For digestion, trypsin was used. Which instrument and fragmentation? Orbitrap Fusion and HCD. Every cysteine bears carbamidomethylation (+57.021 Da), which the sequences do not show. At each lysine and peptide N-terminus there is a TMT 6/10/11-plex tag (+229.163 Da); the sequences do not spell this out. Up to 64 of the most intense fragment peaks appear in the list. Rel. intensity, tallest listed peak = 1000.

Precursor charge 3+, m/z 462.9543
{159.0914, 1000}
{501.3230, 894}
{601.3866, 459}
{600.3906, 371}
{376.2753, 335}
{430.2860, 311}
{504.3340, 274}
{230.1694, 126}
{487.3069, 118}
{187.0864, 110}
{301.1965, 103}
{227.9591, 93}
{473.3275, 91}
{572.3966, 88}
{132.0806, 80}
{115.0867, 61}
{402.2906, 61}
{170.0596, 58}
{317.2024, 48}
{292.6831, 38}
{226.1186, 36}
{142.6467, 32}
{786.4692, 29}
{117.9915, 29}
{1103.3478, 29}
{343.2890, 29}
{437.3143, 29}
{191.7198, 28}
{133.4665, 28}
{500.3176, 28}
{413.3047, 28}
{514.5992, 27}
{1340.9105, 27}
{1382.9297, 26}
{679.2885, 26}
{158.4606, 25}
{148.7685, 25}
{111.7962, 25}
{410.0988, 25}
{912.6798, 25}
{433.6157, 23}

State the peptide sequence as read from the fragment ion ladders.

Precursor (3+) at m/z 462.9543: neutral mass 1385.841 Da.

y ladder (C-terminus first), start = water + proton (19.018):
y1 376.2753: +357.2575 = K(+229.16)
y2 504.3340: +128.0587 = Q
y3 601.3866: +97.0526 = P
Going from the last y ion to the whole peptide (MH+): 785.46 = a stretch of undetermined residues

b ions in order from the N-terminus, measured from a proton (1.007):
b1 317.2024: +316.1951 = S with the terminal +229.16
b2 430.2860: +113.0836 = L/I
b3 501.3230: +71.0370 = A
b4 600.3906: +99.0676 = V
b5 786.4692: +186.0786 = W
Beyond the last b ion, up to the whole peptide (MH+, less water): 582.37 = a stretch of undetermined residues

The sequence assigned to this spectrum is SLAVWPQK, and its computed mass is 1385.844 Da. The ladders do not distinguish L from I.

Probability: 0.99
Peak annotations: y1 +K at 376.2753, y2 +Q at 504.3340, y3 +P at 601.3866, y3++ at 301.1965, b1 +S at 317.2024, b2 +L at 430.2860, b3 +A at 501.3230, b4 +V at 600.3906, b5 +W at 786.4692, y2-NH3 at 487.3069, y3-NH3++ at 292.6831, a2 at 402.2906, a3 at 473.3275, a4 at 572.3966, int(PQ) at 226.1186, immonium W at 159.0914, cleaved tag at 230.1694